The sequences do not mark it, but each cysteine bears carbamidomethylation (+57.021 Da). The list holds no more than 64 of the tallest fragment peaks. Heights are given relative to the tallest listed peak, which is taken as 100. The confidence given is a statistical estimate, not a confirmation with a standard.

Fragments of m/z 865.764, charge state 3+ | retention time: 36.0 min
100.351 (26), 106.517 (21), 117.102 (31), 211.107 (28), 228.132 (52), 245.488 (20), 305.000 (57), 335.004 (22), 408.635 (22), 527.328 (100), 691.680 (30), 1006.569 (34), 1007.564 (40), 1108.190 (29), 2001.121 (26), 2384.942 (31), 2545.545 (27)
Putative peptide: VQPSADLSDDPAHNAAPVAPDPGVVR, probability 60%
Precursor neutral mass: 2594.270 Da
Assignments: b2-NH3 211.107 | b2 228.132 | y5 527.328 | y10 1006.569 | y10 13C 1007.564

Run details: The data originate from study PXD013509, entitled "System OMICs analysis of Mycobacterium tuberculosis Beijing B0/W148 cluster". Species sampled: Mycobacterium tuberculosis. Conditions of this sample: material: cells; medium: Middlebrook 7H9 with OADC; extract: whole-cell lysate, in-gel trypsin digest. Protein digestion was performed with trypsin. The measurements were made on Q Exactive.